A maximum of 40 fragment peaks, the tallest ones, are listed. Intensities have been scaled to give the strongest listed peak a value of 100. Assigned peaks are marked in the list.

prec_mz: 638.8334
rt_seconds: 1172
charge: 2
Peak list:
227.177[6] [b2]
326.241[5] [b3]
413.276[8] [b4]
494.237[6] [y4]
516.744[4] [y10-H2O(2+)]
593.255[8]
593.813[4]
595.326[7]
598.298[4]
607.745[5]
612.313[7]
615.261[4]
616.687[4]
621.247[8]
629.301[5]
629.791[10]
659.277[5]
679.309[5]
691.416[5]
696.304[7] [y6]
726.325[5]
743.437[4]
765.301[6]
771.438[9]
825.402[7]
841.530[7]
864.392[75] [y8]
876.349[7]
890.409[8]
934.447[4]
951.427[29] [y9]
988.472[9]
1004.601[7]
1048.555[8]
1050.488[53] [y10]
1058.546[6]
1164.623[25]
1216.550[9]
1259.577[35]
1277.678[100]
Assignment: ILVSPASDTSMR - 90%
Mods: none
Molecular formula: C53H93N15O19S
Precursor mass error: +2.3 ppm
Explained intensity: 36%
Bond coverage: 5 of 11
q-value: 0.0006
Measured neutral mass: 1275.652 Da
Order not shown by the fragments: P5-A6, S7-D8, T9-R12

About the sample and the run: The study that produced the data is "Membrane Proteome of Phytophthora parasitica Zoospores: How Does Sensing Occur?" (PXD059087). Source species: Phytophthora nicotianae. Enzyme: trypsin. Instrument: timsTOF Pro.